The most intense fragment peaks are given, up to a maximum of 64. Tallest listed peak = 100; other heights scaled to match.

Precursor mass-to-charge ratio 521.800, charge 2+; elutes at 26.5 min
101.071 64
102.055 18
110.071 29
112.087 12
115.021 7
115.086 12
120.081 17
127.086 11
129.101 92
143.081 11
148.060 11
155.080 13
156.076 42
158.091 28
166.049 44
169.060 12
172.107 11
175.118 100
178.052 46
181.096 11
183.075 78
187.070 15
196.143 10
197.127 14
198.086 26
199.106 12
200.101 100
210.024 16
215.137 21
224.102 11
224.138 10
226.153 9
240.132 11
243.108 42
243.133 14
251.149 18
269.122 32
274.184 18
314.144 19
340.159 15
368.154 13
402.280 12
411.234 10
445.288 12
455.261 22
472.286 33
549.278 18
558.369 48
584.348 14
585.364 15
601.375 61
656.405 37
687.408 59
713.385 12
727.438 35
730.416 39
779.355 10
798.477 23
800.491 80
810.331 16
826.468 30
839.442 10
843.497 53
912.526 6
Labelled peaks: y1 at 175.118; b2 at 200.101; b2-NH3 at 183.075; imm(Q) at 101.071; y5 at 601.375; y7 at 843.497; y6 at 730.416; y7-NH3 at 826.468; y1-NH3 at 158.091; imm(E) at 102.055; y2 at 274.184; y5-NH3 at 584.348; y6-NH3 at 713.385; imm(R-NH3) at 112.087; y3 at 445.288; a2 at 172.107
Best match: AQLEGVK(+43.01)VR
Confidence in the match: likely, 65%
Runners-up: (+43.01)-AQLEGVKVR (unlikely, 10%)
The peaks do not settle the modification site.

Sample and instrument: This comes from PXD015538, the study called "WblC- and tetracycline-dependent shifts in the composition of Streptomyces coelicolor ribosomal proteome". Source organism: Streptomyces coelicolor A3(2). Sample conditions: strain: A3(2); material: 70S ribosome fraction; genotype: wblC deletion mutant; treatment: tetracycline; dose: 0.25 µg/ml; time: 2 h. Digestion of the proteins employed trypsin. Spectra were acquired by HCD fragmentation; the instrument was Q Exactive.